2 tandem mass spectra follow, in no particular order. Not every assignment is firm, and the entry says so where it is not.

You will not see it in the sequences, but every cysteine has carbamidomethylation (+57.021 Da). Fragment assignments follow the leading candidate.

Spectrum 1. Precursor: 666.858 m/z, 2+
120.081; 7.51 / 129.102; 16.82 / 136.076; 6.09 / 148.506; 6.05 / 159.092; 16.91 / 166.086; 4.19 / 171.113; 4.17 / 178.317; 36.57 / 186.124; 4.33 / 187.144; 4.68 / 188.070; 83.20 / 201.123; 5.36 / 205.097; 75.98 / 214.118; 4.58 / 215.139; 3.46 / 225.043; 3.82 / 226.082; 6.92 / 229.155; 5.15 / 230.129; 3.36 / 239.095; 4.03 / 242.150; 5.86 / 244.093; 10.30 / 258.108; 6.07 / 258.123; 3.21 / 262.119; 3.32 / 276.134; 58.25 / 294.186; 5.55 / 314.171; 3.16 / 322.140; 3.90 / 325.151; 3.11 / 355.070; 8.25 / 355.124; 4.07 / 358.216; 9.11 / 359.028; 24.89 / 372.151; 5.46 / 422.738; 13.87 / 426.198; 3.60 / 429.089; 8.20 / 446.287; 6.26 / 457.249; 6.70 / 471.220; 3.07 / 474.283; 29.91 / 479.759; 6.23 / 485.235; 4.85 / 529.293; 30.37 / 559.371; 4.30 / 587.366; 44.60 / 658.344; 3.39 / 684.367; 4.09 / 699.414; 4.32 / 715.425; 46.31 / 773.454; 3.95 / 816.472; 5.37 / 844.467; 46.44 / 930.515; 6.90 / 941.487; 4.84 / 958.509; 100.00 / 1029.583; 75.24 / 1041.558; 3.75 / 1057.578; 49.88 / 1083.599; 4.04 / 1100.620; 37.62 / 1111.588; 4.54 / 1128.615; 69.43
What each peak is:
120.081: Imm-F
159.092: Imm-W
171.113: VA internal
186.124: NV-CO internal
205.097: y1
214.118: NV internal
226.082: EN-H2O internal
242.150: LQ internal
244.093: EN internal
258.108: QE internal
258.123: y2-H2O
276.134: y2
294.186: b5++
358.216: b6++
372.151: QEN internal
422.738: b7++
446.287: a4
471.220: QENV internal
474.283: b4
479.759: b8++
485.235: LQEN internal
529.293: b9++
559.371: a5
587.366: b5
658.344: precursor-NH3++
715.425: b6
816.472: a7
844.467: b7
930.515: a8
941.487: b8-NH3
958.509: b8
1029.583: a9
1057.578: b9
1100.620: a10
1111.588: b10-NH3
1128.615: b10
Assignment: RFVALQENVAW
How sure: fair
Not ruled out: RFAVLQENVAW (speculative)
Neutral mass: 1331.701 Da

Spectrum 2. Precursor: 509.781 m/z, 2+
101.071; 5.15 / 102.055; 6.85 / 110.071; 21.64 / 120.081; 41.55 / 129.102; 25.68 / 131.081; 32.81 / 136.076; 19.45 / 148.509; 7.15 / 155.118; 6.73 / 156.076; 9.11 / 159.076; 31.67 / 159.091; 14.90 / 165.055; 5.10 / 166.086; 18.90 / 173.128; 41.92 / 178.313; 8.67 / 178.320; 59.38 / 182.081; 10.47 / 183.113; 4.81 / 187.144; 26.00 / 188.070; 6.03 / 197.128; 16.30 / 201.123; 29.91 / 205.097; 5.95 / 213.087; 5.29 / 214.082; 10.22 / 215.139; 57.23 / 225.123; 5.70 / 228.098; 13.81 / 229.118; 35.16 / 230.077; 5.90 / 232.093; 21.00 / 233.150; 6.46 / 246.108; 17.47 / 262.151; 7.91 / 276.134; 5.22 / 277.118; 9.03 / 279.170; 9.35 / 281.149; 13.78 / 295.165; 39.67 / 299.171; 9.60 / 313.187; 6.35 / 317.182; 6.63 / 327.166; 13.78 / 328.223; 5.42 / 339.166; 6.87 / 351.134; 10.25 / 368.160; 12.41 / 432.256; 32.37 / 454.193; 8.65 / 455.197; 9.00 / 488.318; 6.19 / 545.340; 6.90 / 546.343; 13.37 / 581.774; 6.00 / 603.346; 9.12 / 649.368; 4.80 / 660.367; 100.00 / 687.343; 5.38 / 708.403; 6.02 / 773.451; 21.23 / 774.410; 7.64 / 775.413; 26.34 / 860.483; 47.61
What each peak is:
102.055: Imm-E
131.081: a2
159.076: b2
201.123: y2-H2O
228.098: b3-H2O
246.108: b3
603.346: y5
660.367: y6
773.451: y7
860.483: y8
Assignment: SASLGERVSL
How sure: tentative
Not ruled out: SASLGDRVTI (tentative)
Neutral mass: 1017.547 Da

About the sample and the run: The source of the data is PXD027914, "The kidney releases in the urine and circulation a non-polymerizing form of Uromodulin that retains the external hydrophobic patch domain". Sample from Homo sapiens. The sample: method: Orbitrap Fusion Lumos, chymotrypsin digest, EThcD. For digestion, chymotrypsin was used. Spectra were acquired by HCD fragmentation.